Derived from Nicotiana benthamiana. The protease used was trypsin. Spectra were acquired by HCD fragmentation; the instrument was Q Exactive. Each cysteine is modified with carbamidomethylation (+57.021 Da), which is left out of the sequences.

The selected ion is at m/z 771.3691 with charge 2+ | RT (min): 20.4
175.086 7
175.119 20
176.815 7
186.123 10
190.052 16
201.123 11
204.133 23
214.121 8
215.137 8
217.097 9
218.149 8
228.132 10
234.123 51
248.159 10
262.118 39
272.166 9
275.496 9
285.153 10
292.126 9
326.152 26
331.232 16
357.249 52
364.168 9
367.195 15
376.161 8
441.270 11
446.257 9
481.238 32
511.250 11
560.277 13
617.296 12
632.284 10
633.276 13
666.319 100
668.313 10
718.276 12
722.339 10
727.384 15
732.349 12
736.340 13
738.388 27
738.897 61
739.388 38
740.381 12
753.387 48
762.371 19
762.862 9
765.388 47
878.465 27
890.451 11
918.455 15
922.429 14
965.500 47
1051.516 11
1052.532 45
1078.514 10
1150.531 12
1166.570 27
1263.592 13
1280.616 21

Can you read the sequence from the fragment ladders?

With m/z 771.3691 and charge 2+, the precursor has a neutral mass of 1540.724 Da.

y fragments, read from the C-terminus, starting with one water and one proton (19.018):
y2 204.133: +185.115 = possibly G + K
y3 367.195: +163.062 = Y
y? 481.238: +114.043 = a gap consistent with N, or G + G
y? 666.319: +185.081 = possibly A + N, or G + Q
y? 765.388: +99.069 = V
y? 878.465: +113.077 = L/I
y? 965.500: +87.035 = S
y? 1052.532: +87.032 = S
y? 1166.570: +114.038 = N
y? 1280.616: +114.046 = N
From the last y ion up to MH+: 261.11 = possibly F + N

b ladder (N-terminus first), start = proton (1.007):
b2 262.118: +261.111 = possibly F + N
b3 376.161: +114.043 = N

That gives [gap 261.111]NNSSLV[gap 185.081][gap 114.043]Y[gap 185.115]; these steps do not settle the rest. L stands for leucine or isoleucine, which have the same mass.

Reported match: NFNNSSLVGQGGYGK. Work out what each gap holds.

- NF: calculated 261.111, observed 261.111
- GQ: calculated 185.080, observed 185.081
- GG: calculated 114.043, observed 114.043
- GK: calculated 185.116, observed 185.115
The whole peptide comes to 1540.727 Da, against 1540.724 measured.

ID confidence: 99%
Peak labels:
666.319  y7
234.123  a2
965.500  y10
765.388  y8
1052.532  y11
262.118  b2
481.238  y5
878.465  y9
1166.570  y12
204.133  y2
1280.616  y13
762.371  p-H2O 2+
367.195  y3
1263.592  y13-NH3
201.123  internal-SL
186.123  y2-H2O
285.153  internal-VGQ
762.862  p-NH3 2+
376.161  b3